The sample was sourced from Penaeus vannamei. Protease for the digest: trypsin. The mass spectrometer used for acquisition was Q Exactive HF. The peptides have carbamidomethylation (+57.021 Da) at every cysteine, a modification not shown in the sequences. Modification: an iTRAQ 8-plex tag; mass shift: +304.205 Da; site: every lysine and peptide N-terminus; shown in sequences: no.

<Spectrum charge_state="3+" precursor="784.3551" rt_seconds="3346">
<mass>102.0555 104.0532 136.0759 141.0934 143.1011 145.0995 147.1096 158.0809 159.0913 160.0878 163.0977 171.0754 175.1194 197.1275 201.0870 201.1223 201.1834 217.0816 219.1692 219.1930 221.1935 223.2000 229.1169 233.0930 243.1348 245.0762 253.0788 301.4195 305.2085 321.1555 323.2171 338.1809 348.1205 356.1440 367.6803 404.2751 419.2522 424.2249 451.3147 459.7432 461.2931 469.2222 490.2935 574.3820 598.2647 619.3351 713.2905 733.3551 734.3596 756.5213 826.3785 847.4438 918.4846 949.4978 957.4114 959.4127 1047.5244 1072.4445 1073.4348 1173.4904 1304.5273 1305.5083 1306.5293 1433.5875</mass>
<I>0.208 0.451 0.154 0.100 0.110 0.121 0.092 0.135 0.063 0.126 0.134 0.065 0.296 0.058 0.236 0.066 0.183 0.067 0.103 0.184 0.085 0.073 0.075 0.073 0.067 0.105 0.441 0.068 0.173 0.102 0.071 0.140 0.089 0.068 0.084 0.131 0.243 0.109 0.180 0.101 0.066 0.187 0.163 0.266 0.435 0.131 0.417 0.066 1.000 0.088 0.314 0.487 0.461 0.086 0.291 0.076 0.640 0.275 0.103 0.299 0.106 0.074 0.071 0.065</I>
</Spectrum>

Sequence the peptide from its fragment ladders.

The precursor appears at m/z 784.3551 with charge 3+; its neutral mass is 2350.043 Da.

y series read C-terminus first; origin at water plus a proton (19.018):
y1 175.1194: +156.1016 = R
y2 338.1809: +163.0615 = Y
y3 469.2222: +131.0413 = M
y4 598.2647: +129.0425 = E
y5 713.2905: +115.0258 = D
y6 826.3785: +113.0880 = L/I
y7 957.4114: +131.0329 = M
y8 1072.4445: +115.0331 = D
y9 1173.4904: +101.0459 = T
y10 1304.5273: +131.0369 = M
y11 1433.5875: +129.0602 = E
Interval from the last y ion to the full peptide (MH+): 917.46 = a gap of unknown composition

b ladder, read from the N-terminal end, beginning with a proton (1.007):
b1 419.2522: +418.2449 = N with the terminal +304.21
b2 490.2935: +71.0413 = A
b3 619.3351: +129.0416 = E
b4 734.3596: +115.0245 = D
b5 847.4438: +113.0842 = L/I
b6 918.4846: +71.0408 = A
b7 1047.5244: +129.0398 = E

The match is NAEDLAEMTDMLDEMYR (calculated mass 2350.043 Da). Telling L from I takes more than these masses.

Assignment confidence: 0.99
Fragment matches:
imm. E 102.0555
imm. M 104.0532
imm. Y 136.0759
y1+ 175.1194
int. AE 201.0870
int. DL-CO 201.1223
int. TD 217.0816
int. DL 229.1169
int. MT 233.0930
int. ED 245.0762
y2-NH3+ 321.1555
y2+ 338.1809
int. MTD 348.1205
b1+ 419.2522
y3+ 469.2222
b2+ 490.2935
y4+ 598.2647
b3+ 619.3351
y5+ 713.2905
b4+ 734.3596
y6+ 826.3785
b5+ 847.4438
b6+ 918.4846
y7+ 957.4114
b7+ 1047.5244
y8+ 1072.4445
y9+ 1173.4904
y10+ 1304.5273
y11+ 1433.5875